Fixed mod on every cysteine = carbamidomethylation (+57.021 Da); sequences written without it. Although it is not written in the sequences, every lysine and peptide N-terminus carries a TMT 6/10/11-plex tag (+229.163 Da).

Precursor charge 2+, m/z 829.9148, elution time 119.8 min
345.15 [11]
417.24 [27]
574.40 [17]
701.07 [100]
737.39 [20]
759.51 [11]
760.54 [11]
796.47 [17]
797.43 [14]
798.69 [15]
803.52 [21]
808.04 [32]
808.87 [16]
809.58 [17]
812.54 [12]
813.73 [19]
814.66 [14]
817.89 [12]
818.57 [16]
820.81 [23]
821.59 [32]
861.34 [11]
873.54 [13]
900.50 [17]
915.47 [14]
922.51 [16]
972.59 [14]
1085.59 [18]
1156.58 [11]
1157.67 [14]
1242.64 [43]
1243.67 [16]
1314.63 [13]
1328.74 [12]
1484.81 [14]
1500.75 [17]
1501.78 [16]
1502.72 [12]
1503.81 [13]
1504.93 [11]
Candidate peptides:
1. DSAAYYLNDLER - very high
Precursor mass error: -0.0 ppm; Matched intensity: 34%; Bonds covered: 7 of 11; Observed mass: 1657.815 Da; Peptide ends: one end was not made by the enzyme; Stretches of unproven order: S2-A3, L7-D9, L10-E11
Peak assignments:
345.15 [11] (b1)
417.24 [27] (y3)
574.40 [17] (b4)
701.07 [100] (unassigned)
737.39 [20] (b5)
759.51 [11] (y6)
760.54 [11] (unassigned)
796.47 [17] (unassigned)
797.43 [14] (unassigned)
798.69 [15] (unassigned)
803.52 [21] (unassigned)
808.04 [32] (unassigned)
808.87 [16] (unassigned)
809.58 [17] (unassigned)
812.54 [12] (unassigned)
813.73 [19] (unassigned)
814.66 [14] (unassigned)
817.89 [12] (unassigned)
818.57 [16] (unassigned)
820.81 [23] (prec-H2O^2+)
821.59 [32] (unassigned)
861.34 [11] (unassigned)
873.54 [13] (unassigned)
900.50 [17] (b6)
915.47 [14] (unassigned)
922.51 [16] (y7)
972.59 [14] (unassigned)
1085.59 [18] (y8)
1156.58 [11] (y9)
1157.67 [14] (unassigned)
1242.64 [43] (b9)
1243.67 [16] (b9 isotope)
1314.63 [13] (y11)
1328.74 [12] (unassigned)
1484.81 [14] (b11)
1500.75 [17] (unassigned)
1501.78 [16] (unassigned)
1502.72 [12] (unassigned)
1503.81 [13] (unassigned)
1504.93 [11] (unassigned)

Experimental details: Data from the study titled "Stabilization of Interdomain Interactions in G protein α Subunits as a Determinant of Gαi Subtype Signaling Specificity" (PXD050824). Taxon: Homo sapiens. The sample was digested using trypsin. Run on Orbitrap Fusion, fragmented with CID. Fragment tolerance: 0.5 m/z.